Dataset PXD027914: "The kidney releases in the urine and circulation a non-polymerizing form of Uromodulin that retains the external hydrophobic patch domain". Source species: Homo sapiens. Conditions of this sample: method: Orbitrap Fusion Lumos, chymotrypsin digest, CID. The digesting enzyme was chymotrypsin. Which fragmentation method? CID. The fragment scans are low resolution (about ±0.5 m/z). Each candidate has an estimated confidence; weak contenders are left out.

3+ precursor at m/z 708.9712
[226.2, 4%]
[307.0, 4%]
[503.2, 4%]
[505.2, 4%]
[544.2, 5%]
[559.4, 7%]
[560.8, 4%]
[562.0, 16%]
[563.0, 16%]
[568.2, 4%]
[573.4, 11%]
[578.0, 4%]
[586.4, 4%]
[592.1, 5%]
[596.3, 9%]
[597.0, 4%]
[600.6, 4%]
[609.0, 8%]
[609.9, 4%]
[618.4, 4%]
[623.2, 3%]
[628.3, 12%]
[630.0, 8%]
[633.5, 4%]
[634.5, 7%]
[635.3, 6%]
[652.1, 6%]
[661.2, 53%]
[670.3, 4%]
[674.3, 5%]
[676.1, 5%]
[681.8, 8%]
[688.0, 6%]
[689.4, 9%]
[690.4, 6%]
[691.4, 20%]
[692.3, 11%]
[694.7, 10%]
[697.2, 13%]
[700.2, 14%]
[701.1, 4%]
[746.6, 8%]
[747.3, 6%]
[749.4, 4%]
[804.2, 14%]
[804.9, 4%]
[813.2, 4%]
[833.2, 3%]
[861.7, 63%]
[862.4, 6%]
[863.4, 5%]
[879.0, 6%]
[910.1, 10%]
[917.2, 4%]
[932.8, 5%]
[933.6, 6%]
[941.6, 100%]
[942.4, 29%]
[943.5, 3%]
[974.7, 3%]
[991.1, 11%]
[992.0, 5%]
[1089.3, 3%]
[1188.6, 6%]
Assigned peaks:
ion	m/z
y2	307.0
y4	505.2
y5	633.5
y10 2+	596.3
y12 2+	746.6
y13 2+	804.2
y14 2+	861.7
y15 2+	941.6
y15 3+	628.3
y16 2+	991.1
y16 3+	661.2
b10 2+	560.8
b16 2+	910.1
y11 2+ or b12 2+	689.4
Leading candidate: GSVC(+57.02)DDNWGEKEDQVVC(+57.02)K
How sure: secure
Modified residues: carbamidomethylation on C4 and carbamidomethylation on C17
Elemental formula: C86H133N25O34S2
Cleavages seen: 10 of 17
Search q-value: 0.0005